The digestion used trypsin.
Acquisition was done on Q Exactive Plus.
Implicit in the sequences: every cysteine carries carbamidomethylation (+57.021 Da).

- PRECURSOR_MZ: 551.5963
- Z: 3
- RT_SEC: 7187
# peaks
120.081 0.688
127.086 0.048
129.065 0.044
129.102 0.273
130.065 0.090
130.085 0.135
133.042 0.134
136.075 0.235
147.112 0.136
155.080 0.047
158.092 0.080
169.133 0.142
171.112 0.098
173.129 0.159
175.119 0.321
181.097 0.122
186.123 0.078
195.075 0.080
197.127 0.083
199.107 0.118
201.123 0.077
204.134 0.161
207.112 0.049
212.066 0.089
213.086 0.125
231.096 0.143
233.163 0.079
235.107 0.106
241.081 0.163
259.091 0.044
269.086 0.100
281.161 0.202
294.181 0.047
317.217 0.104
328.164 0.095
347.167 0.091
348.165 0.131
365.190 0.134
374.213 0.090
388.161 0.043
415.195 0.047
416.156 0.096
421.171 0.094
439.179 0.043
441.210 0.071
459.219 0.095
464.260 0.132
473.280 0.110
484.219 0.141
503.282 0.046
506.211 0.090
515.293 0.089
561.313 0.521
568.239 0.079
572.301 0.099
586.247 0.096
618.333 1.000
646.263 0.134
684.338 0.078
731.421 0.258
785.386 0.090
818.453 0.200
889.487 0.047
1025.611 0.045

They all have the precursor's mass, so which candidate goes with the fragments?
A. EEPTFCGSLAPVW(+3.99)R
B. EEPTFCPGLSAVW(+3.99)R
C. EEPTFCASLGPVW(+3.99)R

It's C: EEPTFCASLGPVW(+3.99)R. Counting the matched b and y ions gives 7 for A, 5 for B and 10 for C.

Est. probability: 0.90
Fragment annotation: 120.081 = imm. F, 127.086 = internal-GP-CO, 133.042 = imm. C(cam), 155.080 = internal-GP, 158.092 = y1-NH3+, 169.133 = internal-PV-CO, 171.112 = internal-LG, 173.129 = internal-SL-CO, 175.119 = y1+, 181.097 = internal-PT-H2O, 197.127 = internal-PV, 199.107 = internal-PT, 201.123 = internal-SL, 231.096 = a2+, 241.081 = b2-H2O+, 259.091 = b2+, 281.161 = y4++, 348.165 = y2-NH3+, 365.190 = y2+, 439.179 = b4-H2O+, 464.260 = y3+, 561.313 = y4+, 586.247 = b5-H2O+, 618.333 = y5+, 731.421 = y6+, 818.453 = y7+, 889.487 = y8+